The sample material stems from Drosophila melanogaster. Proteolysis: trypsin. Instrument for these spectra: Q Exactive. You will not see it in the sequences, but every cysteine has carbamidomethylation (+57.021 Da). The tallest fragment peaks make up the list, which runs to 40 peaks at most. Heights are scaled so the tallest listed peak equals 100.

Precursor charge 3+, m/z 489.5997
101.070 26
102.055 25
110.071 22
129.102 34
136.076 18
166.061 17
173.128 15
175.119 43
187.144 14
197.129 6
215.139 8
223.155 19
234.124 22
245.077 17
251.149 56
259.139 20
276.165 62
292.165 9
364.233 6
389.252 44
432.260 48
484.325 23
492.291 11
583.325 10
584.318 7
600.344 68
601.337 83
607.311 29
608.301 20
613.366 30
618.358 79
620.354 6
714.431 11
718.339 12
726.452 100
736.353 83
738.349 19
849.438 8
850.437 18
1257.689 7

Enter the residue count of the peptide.
Number of residues: 12.

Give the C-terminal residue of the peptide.
R, arginine.

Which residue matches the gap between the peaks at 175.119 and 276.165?
The match is threonine (T): gap 101.046, residue mass 101.048.

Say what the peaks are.
Imm-Q 101.07
Imm-E 102.06
Imm-Y 136.08
y1 175.12
TI-CO internal 187.14
TI-H2O internal 197.13
TI internal 215.14
DE internal 245.08
y2-NH3 259.14
y2 276.17
b2 292.17
y3 389.25
y5-H2O 600.34
y5-NH3 601.34
b5 607.31
y5 618.36
b6-H2O 718.34
b6 736.35
b7 849.44

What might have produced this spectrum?
  KYTVDELQTITR [very strong]

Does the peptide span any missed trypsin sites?
Missed sites: 1, after K1.

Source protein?
Glutamate dehydrogenase (bb8, Q9VCN3), residues 171 to 182.

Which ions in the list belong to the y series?
y1, y2, y3 and y5.

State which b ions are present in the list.
b2, b5, b6 and b7.